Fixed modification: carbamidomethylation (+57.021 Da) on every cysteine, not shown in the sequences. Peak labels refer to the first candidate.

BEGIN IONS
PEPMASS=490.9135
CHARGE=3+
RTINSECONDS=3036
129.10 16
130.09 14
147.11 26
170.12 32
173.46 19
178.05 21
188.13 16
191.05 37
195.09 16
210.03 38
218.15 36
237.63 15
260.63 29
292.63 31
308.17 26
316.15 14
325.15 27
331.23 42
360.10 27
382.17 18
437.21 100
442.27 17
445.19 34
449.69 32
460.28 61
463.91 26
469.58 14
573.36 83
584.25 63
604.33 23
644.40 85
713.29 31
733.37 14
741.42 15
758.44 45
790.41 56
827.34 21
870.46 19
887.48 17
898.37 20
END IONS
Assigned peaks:
y1: 147.11
y2: 218.15
y3: 331.23
y4: 460.28
y5: 573.36
y6: 644.40
y7: 758.44
y8: 887.48
b2: 195.09
b3: 308.17
b4: 437.21
b5: 584.25
b5²⁺: 292.63
b6: 713.29
b7: 827.34
b8: 898.37
b8²⁺: 449.69
y1-H2O: 129.10
y1-NH3: 130.09
y4-H2O: 442.27
y7-NH3: 741.42
y8-NH3: 870.46
parent-CH4SO³⁺: 469.58
Leading candidate: HGLEM(+15.99)ENALELAK
Certainty: 99%
Could also be: nothing close
Modifications: oxidation on M5
Calculated mass: 1469.7184 Da
Precursor mass error: +0.2 ppm
Explained intensity: 65%
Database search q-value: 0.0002
From protein: glutamine synthetase (glnA, A0A916NW37)
Taxon: Dehalococcoides mccartyi
Measured neutral mass: 1469.719 Da
Residues whose order the peaks leave open: H1-G2

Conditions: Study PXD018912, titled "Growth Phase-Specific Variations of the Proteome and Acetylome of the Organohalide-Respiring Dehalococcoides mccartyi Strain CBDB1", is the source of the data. The sample was sourced from Dehalococcoides mccartyi CBDB1. Recorded for this sample: strain: CBDB1; material: cells; medium: carbonate-buffered synthetic medium with acetate, hydrogen and 1,2,3-trichlorobenzene. Protease used: trypsin.